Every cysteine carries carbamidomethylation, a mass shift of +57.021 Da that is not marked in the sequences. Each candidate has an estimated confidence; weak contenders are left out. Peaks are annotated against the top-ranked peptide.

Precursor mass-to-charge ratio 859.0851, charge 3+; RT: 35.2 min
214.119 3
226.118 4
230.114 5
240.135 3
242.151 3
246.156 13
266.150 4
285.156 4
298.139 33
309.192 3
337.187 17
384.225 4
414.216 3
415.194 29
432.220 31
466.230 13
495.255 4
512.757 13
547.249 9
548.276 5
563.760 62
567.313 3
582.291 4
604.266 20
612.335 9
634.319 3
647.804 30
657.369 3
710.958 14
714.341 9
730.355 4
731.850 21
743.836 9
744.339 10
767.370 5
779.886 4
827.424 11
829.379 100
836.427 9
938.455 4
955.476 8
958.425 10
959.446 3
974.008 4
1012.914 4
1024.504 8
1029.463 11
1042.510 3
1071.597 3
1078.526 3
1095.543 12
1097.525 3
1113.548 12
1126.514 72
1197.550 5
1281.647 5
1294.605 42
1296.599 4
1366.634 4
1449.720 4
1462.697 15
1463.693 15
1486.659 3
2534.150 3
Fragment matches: 246.156 (y2 +AR); 432.220 (y4 +GE); 547.249 (y5 +N[+0.9840]); 604.266 (y6 +G); 829.379 (y8 +PQ); 415.194 (y8²⁺); 958.425 (y9 +E); 1029.463 (y10 +A); 1126.514 (y11 +P); 563.760 (y11²⁺); 1197.550 (y12 +A); 1294.605 (y13 +P); 647.804 (y13²⁺); 1462.697 (y15 +PA); 731.850 (y15²⁺); 767.370 (y16²⁺ +A); 242.151 (b3 +VAA); 714.341 (b8); 827.424 (b9 +L); 955.476 (b10 +Q); 1042.510 (b11 +S); 1113.548 (b12 +A); 1281.647 (b14 +PA); 1449.720 (b16 +PA); 414.216 (y4-H2O); 582.291 (b7-H2O); 938.455 (b10-NH3); 1024.504 (b11-H2O); 1095.543 (b12-H2O); 214.119 (internal VN); 226.118 (internal PQ); 240.135 (internal APA); 266.150 (internal PAP); 298.139 (internal PAE); 337.187 (internal APAP); 466.230 (internal PAPAE); 1463.693 (y15+i)
Proposed peptides:
1. VAADGSVNLQSAPAPAPAEPQGN[+0.9840]GEAR 0.99
Precursor mass error: +0.9 ppm | Protein match: RNA polymerase sigma-54 factor (rpoN, P28615) | Protein positions: 60-86 | Taxon: Cupriavidus necator | Precursor neutral mass: 2574.233 Da | Order not shown by the fragments: V1-A3, D4-N8, P13-A14, P20-Q21, G24-E25, A26-R27

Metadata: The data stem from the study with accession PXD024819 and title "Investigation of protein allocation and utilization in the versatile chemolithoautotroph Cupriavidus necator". The sample derives from Cupriavidus necator H16. Experimental condition: strain: H16 (DSM 428); genome: GCA_000009285.2; material: whole cells; setting: chemostat steady state; medium: minimal medium, ammonium limitation (fructose carbon source); dilution rate: 0.20 per hour. The digesting enzyme was trypsin. Fragmentation was carried out by HCD, with Q Exactive HF as the instrument.